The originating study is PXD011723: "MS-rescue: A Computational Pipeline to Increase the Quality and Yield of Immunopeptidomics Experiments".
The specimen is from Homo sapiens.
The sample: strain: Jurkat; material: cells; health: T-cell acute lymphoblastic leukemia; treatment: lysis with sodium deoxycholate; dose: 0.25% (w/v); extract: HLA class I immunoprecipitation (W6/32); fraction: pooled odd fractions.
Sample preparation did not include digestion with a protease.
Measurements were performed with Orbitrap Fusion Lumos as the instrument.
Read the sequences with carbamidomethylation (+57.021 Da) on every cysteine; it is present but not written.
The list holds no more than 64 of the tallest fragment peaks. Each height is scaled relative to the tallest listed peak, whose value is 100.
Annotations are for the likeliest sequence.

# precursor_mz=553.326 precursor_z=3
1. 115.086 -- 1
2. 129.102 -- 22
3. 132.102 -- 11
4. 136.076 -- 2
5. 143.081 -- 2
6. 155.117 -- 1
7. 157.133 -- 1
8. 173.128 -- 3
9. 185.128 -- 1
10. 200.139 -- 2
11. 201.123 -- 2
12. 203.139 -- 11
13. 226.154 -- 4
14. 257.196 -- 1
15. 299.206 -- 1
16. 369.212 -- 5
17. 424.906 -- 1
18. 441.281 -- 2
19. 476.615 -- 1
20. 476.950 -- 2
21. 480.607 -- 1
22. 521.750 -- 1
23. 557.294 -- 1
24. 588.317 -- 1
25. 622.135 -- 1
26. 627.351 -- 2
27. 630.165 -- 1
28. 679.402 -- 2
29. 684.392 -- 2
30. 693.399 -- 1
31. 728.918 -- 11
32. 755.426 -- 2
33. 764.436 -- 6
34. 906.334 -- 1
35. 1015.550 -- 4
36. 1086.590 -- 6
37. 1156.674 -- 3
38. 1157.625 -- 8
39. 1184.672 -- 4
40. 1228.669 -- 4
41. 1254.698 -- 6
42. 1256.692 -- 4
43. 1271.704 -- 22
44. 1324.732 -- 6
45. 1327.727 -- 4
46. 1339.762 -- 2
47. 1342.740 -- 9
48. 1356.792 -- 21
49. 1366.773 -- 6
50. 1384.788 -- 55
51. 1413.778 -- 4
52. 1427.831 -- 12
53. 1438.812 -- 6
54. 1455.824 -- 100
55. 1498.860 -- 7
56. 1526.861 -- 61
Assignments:
115.086 → internal-AA-CO
132.102 → y1
143.081 → internal-AA
173.128 → internal-SL-CO
185.128 → y2-H2O
200.139 → b2
201.123 → internal-SL
203.139 → y2
299.206 → b3
441.281 → b5
627.351 → b13-H2O^2
755.426 → b16-NH3^2
1156.674 → a12
1184.672 → b12
1271.704 → b13
1342.740 → y14-NH3
1356.792 → a14
1366.773 → b14-H2O
1384.788 → b14
1427.831 → a15
1455.824 → b15
1498.860 → a16
1526.861 → b16
Possible identities:
1) KAVAASKERSGVSLAAL (confident)
Mods: none
Elemental formula: C71H128N22O23
Monoisotopic mass: 1656.9523 Da
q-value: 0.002
Neutral mass: 1656.956 Da
Residues the ladder does not order: K1-A2, S6-V12